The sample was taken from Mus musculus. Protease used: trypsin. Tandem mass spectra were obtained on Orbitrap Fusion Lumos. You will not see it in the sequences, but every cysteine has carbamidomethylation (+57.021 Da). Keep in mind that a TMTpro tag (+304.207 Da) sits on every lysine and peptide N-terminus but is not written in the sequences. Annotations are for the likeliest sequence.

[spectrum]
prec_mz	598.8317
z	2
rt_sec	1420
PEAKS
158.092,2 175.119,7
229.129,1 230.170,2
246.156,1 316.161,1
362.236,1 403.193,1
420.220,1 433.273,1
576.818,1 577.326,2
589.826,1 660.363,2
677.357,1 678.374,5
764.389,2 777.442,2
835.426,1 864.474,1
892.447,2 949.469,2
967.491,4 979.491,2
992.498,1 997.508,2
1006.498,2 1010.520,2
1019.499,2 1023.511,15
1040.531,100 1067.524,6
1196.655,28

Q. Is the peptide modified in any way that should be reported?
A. The answer is no.

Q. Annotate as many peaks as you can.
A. y1 (175.119) | y2 (246.156) | y4 (420.220) | y7 (677.357) | y8 (764.389) | y9 (835.426) | b1 (362.236) | b2 (433.273) | b4 (577.326) | b5 (678.374) | b6 (777.442) | b7 (864.474) | y1-NH3 (158.092) | y2-NH3 (229.129) | y3-NH3 (316.161) | y4-NH3 (403.193) | b5-H2O (660.363) | precursor-H2O 2+ (589.826) | precursor (1196.655)

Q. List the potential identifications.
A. GASGTVSSAR - 99%